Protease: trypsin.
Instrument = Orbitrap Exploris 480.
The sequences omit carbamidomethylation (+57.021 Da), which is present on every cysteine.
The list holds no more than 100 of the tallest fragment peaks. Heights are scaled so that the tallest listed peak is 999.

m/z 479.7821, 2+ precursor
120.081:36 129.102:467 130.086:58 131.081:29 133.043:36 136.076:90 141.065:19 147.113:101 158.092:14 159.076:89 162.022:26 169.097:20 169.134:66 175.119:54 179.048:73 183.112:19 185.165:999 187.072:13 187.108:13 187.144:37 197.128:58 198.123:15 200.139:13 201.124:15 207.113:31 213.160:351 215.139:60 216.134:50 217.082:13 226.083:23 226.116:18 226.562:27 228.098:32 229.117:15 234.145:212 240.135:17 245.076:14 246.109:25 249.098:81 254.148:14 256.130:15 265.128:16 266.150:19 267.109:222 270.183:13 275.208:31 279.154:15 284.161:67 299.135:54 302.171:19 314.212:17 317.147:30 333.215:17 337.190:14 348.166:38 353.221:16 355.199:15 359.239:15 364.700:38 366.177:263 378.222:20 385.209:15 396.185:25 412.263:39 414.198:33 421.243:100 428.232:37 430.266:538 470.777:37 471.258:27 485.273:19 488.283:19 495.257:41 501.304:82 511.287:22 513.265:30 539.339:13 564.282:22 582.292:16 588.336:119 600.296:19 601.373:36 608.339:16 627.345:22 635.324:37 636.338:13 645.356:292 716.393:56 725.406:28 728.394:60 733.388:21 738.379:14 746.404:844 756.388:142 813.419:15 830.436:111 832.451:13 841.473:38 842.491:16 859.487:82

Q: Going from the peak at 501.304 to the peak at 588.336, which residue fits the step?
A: It works out to 87.032, which fits serine (S) (residue mass 87.032).

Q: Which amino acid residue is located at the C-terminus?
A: Lysine, symbol K.

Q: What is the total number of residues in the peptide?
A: 10 residues.

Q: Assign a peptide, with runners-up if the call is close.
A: {"VLTGSAPVSK": "99%"}

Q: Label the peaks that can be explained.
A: y1 = 147.113, y2 = 234.145, y3 = 333.215, y4 = 430.266, y5 = 501.304, y6 = 588.336, y7 = 645.356, y8 = 746.404, y9 = 859.487, b2 = 213.160, y1-18 = 129.102, y1-17 = 130.086, y2-18 = 216.134, y7-18 = 627.345, y8-18 = 728.394, y8-18^2+ = 364.700, y9-18 = 841.473, y9-18^2+ = 421.243, b4-18 = 353.221, b6-18 = 511.287, b7-18 = 608.339, a2 = 185.165, prec-18^2+ = 470.777, internal TG-28 = 131.081, internal TG-18 = 141.065, internal TG = 159.076, internal AP = 169.097, internal PV-28 = 169.134, internal VS = 187.108, internal LT-28 = 187.144, internal PV = 197.128, internal LT = 215.139, internal TGS-18 = 228.098, internal TGS = 246.109, internal SAP = 256.130, internal PVS-18 = 266.150, internal PVS = 284.161, internal TGSA = 317.147, internal SAPV = 355.199

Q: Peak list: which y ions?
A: y1, y2, y3, y4, y5, y6, y7, y8 and y9.